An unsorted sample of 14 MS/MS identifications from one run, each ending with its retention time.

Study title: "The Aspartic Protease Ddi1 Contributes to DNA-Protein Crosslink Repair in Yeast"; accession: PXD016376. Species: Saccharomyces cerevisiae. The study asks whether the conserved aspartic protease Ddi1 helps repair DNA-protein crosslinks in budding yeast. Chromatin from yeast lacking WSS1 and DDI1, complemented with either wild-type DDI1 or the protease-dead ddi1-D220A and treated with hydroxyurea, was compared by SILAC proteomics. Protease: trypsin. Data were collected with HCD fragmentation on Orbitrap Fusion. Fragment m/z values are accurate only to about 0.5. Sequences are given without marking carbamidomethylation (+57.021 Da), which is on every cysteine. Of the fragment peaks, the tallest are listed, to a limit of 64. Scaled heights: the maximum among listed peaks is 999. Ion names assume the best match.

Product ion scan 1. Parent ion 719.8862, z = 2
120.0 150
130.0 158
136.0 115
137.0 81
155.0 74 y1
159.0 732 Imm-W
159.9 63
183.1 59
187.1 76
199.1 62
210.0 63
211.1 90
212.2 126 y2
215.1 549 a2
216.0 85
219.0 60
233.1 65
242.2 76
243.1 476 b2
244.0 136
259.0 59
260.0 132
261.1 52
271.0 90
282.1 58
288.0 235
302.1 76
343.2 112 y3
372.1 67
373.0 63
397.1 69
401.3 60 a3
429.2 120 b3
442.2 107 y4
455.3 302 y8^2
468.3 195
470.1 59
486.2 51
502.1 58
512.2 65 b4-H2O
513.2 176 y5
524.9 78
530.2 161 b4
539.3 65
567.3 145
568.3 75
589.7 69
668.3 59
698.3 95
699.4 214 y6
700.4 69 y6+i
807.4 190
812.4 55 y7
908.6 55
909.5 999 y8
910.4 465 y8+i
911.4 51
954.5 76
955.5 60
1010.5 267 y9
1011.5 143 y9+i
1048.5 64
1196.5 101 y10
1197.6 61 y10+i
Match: LEWTPLWAVMGK[Label:13C(6)15N(2)] [0.99]
Elution time: 71.9 minutes

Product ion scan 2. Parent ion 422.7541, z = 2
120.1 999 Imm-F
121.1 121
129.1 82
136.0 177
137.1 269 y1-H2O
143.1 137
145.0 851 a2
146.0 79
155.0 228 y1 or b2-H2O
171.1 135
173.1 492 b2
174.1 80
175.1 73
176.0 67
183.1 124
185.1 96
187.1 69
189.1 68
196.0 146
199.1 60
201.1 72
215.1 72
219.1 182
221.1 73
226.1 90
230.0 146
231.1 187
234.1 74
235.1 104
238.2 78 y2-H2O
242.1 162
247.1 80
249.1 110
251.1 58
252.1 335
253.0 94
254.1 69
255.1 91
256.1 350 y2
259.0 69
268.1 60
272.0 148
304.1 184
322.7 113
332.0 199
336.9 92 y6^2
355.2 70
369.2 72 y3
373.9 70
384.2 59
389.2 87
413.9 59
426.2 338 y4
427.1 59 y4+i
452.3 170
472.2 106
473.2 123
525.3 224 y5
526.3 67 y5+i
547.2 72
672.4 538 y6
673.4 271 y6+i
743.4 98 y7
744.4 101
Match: TAFVGITK[Label:13C(6)15N(2)] [0.99]
Elution time: 32.9 minutes

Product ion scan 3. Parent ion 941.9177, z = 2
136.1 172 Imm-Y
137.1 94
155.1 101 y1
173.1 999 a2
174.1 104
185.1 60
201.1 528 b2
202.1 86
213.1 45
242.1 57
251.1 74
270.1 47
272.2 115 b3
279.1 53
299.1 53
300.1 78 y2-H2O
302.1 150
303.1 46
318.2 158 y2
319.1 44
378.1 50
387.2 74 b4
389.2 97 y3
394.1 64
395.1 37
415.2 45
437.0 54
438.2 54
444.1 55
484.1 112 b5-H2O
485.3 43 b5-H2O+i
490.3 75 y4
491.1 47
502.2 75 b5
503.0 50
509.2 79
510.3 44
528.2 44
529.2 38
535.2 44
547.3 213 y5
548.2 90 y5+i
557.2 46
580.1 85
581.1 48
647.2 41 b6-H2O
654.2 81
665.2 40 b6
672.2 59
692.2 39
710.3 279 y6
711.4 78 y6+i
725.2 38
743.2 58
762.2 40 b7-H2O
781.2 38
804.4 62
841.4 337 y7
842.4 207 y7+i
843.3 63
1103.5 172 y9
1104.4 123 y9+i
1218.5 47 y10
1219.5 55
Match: SLADDYDYVMYGTAYK[Label:13C(6)15N(2)] [0.99]
Elution time: 61.5 minutes

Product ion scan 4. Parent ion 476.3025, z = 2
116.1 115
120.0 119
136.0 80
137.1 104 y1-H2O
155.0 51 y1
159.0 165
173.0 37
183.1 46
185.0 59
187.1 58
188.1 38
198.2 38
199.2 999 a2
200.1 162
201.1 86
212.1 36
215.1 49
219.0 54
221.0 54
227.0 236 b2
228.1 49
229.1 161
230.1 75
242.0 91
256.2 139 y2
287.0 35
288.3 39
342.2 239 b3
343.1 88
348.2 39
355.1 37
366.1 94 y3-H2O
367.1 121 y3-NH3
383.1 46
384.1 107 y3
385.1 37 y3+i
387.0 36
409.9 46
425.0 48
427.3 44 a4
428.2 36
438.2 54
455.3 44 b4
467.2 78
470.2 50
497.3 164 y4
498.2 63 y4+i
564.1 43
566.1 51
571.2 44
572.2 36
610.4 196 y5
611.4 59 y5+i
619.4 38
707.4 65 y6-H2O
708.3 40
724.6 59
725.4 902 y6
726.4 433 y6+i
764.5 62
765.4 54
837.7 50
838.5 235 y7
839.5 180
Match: LLDLLQTK[Label:13C(6)15N(2)] [0.99]
Elution time: 49.9 minutes

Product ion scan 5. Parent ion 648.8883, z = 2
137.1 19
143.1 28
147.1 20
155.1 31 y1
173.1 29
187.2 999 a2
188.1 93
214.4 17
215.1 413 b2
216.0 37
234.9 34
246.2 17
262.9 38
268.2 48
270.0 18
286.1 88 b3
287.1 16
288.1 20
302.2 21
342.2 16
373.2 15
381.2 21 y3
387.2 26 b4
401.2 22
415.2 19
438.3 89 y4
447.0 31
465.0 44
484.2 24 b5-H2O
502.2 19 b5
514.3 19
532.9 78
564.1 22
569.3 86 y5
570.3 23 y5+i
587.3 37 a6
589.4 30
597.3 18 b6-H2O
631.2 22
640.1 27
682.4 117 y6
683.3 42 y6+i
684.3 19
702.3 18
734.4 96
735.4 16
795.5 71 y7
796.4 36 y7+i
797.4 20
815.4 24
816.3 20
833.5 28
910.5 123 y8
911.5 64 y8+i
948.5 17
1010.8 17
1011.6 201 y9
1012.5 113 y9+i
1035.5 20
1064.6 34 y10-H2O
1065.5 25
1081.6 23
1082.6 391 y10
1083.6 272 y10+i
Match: TLATDILMGLLK[Label:13C(6)15N(2)] [0.99]
Elution time: 75.7 minutes

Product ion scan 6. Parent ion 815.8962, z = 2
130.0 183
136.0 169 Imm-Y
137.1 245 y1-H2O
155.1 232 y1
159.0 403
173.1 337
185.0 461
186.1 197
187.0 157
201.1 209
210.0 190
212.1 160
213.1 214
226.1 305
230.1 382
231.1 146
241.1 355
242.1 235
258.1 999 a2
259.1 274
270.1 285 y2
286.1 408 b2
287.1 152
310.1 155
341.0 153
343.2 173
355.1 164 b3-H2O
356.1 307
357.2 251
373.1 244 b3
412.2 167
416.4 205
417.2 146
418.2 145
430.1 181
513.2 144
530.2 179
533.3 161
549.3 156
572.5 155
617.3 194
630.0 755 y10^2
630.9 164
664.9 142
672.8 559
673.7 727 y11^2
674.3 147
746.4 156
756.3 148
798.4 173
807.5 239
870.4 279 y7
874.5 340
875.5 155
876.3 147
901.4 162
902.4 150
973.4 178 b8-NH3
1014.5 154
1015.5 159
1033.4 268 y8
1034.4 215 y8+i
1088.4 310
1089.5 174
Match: WVSPQYTQEEIDK[Label:13C(6)15N(2)] [0.99]
Elution time: 42.0 minutes

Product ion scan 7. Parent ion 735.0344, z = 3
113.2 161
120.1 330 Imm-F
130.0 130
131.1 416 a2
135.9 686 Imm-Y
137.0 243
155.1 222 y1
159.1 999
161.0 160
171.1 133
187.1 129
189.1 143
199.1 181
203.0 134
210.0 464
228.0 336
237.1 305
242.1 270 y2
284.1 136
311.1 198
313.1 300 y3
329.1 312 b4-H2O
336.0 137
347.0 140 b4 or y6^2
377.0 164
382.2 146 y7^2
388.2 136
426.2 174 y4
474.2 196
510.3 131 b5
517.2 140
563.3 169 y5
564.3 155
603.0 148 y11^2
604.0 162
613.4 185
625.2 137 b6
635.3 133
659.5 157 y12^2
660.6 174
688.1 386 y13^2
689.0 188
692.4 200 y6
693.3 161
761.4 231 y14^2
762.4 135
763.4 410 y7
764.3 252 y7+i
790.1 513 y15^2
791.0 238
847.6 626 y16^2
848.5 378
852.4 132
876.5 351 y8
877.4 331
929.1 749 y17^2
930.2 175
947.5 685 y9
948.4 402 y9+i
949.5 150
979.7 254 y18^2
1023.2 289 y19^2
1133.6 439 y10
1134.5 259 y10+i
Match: GTSTYDGFGLAWAIAEHIASK[Label:13C(6)15N(2)] [0.99]
Elution time: 73.0 minutes

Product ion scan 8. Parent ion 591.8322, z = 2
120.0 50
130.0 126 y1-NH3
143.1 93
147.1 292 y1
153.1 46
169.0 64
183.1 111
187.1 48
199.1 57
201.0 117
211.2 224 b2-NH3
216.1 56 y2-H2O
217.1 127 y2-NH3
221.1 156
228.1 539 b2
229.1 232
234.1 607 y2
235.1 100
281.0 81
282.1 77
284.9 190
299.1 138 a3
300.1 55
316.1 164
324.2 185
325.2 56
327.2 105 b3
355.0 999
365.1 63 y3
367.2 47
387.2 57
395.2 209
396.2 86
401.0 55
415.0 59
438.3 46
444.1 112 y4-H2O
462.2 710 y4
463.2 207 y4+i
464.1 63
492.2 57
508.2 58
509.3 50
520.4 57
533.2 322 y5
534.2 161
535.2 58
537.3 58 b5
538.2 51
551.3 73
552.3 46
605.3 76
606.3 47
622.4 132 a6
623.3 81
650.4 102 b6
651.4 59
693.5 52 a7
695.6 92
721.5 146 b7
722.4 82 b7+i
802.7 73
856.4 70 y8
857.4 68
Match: LNVPLLAPMSQ [0.99]
Elution time: 70.6 minutes

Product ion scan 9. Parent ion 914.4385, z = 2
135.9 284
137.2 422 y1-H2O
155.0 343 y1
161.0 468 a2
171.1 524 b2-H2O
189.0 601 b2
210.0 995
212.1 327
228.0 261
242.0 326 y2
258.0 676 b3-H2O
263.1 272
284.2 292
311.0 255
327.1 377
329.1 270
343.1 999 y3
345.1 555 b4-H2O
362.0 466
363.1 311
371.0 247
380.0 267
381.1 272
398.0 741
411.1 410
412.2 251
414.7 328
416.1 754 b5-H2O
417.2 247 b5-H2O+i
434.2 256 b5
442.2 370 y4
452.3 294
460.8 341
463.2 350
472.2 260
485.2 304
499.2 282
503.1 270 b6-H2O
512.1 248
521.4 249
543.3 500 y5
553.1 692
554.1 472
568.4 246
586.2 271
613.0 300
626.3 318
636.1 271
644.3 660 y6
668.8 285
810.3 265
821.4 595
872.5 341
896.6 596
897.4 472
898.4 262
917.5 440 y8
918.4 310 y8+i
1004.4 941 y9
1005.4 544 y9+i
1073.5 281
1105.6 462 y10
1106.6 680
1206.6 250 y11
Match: STSSASTTTSSWTTVTSK[Label:13C(6)15N(2)] [0.99]
Elution time: 34.0 minutes

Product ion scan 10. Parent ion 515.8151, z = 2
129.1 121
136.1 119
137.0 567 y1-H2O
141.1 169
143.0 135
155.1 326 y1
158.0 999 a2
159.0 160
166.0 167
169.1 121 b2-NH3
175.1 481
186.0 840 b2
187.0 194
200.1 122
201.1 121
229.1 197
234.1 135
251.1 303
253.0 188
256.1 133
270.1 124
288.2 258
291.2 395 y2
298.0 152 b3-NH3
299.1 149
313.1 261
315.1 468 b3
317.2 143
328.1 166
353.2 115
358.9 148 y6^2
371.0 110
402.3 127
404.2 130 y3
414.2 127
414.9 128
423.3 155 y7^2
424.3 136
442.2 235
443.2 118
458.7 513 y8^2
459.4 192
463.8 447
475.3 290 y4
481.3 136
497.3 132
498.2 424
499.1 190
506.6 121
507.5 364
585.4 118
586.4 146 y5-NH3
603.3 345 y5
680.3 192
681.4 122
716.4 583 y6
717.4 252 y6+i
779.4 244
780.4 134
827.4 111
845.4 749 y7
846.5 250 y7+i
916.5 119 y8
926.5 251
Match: NAEIQAIK[Label:13C(6)15N(2)]K[Label:13C(6)15N(2)] [0.99]
Elution time: 13.5 minutes

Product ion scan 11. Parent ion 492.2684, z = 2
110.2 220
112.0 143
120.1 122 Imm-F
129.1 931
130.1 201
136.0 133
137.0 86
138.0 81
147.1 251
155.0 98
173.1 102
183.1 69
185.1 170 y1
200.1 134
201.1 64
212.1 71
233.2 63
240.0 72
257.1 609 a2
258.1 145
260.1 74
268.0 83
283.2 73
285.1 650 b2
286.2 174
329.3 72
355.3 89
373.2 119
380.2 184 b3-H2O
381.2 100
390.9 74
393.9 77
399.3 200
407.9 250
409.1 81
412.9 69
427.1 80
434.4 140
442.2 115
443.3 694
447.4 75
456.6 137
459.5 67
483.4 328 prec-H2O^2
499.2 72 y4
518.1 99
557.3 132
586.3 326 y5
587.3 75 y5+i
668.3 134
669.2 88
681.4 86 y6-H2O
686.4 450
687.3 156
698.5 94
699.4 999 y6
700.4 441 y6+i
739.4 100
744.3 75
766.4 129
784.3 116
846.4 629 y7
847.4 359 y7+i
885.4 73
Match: HFLSSVQR[Label:13C(6)15N(4)] [0.99]
Elution time: 21.1 minutes

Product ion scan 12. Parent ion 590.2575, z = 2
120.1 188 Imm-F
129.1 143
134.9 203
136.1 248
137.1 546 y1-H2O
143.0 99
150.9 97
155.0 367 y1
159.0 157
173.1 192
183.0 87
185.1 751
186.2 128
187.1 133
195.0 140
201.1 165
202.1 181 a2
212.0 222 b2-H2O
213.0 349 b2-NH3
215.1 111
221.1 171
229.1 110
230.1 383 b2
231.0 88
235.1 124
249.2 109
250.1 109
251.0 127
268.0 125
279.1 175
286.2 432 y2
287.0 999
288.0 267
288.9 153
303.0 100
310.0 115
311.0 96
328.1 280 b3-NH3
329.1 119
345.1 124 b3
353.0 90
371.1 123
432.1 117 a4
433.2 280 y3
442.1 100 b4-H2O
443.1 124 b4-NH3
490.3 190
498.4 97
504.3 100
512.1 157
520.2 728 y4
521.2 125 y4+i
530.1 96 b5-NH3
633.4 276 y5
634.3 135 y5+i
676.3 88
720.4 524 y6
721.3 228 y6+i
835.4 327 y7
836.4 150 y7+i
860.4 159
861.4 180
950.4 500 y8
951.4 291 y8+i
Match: DNDDSISFMK[Label:13C(6)15N(2)] [0.99]
Elution time: 46.1 minutes

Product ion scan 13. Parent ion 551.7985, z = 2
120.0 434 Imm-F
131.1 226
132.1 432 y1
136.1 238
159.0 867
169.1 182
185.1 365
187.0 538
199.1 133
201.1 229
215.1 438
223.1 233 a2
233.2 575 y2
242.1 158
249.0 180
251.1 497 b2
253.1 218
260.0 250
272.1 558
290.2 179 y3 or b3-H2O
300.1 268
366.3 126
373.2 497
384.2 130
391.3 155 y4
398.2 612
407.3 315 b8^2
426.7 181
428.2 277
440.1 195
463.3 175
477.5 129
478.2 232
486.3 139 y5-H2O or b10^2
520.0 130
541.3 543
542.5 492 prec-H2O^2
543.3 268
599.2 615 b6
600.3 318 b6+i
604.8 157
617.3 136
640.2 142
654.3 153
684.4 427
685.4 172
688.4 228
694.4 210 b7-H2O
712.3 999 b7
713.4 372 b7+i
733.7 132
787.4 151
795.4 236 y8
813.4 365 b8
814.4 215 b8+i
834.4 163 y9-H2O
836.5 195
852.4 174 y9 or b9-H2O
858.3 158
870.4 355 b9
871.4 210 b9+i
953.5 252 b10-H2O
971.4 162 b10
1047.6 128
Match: HLGSFGITGTL [0.99]
Elution time: 51.9 minutes

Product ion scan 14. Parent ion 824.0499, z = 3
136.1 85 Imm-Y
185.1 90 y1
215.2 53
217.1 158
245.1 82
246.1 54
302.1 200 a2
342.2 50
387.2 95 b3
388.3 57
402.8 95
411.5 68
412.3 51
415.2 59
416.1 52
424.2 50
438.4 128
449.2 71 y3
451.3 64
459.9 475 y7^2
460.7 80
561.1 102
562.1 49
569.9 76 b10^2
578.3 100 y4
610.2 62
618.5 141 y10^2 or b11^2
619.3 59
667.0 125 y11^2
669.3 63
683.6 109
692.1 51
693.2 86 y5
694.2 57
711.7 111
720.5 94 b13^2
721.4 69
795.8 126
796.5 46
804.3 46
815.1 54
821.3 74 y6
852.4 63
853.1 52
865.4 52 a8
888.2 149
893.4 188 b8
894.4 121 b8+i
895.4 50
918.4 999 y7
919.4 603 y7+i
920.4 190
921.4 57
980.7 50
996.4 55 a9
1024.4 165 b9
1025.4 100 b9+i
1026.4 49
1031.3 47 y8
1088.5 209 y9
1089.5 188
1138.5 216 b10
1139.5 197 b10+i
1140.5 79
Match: R[Label:13C(6)15N(4)]YGGYNTAMNPFGIPQDEYTR[Label:13C(6)15N(4)] [0.99]
Elution time: 50.7 minutes